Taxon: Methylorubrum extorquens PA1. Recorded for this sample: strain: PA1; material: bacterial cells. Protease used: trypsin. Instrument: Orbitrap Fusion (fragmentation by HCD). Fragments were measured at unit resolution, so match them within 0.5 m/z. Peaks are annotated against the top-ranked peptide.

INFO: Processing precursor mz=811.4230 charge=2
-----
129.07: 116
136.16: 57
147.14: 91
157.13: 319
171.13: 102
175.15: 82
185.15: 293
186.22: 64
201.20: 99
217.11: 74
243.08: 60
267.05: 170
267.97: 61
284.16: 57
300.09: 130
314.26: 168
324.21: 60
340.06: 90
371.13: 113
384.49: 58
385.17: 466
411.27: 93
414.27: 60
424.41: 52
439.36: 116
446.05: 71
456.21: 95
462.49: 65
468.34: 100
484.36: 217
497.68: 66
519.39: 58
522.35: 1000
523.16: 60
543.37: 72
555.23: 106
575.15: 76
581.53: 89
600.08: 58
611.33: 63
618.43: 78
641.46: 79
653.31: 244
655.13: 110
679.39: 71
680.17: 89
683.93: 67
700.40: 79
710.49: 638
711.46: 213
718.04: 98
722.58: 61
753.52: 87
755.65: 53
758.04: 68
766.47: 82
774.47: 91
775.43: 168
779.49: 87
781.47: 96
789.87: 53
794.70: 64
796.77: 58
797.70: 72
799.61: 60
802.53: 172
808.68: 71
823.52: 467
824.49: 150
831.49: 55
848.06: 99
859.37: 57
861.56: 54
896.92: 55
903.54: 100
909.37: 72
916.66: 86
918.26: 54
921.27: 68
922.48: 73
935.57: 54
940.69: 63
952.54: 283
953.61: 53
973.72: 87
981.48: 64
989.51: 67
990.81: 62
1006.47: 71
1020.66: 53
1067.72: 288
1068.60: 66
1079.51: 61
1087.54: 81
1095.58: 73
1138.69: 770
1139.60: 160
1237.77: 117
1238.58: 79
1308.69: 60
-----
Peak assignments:
| m/z | ion |
|---|---|
| 157.13 | a2 or y1-H2O |
| 175.15 | y1 |
| 185.15 | b2 |
| 314.26 | b3 |
| 385.17 | b4 |
| 456.21 | a5 |
| 484.36 | b5 |
| 522.35 | y4 |
| 523.16 | y4+i |
| 555.23 | b6 |
| 653.31 | y5 |
| 655.13 | y12^2 |
| 710.49 | y6 |
| 711.46 | y6+i |
| 781.47 | b8-H2O |
| 799.61 | b8 |
| 802.53 | prec-H2O^2 |
| 823.52 | y7 |
| 824.49 | y7+i |
| 935.57 | y8-NH3 |
| 952.54 | y8 |
| 953.61 | y8+i |
| 1067.72 | y9 |
| 1068.60 | y9+i |
| 1138.69 | y10 |
| 1139.60 | y10+i |
| 1237.77 | y11 |
| 1238.58 | y11+i |
| 1308.69 | y12 |
Proposed sequence: AIEAVADELGMPHIR (99%)
Mods: none
Molecular formula: C70H116N20O22S
Calculated monoisotopic mass: 1620.8294 Da
Protein match: NADH-quinone oxidoreductase subunit NuoE (nuoE, A0AAX3WI28)
Order not shown by the fragments: A1-I2, P12-I14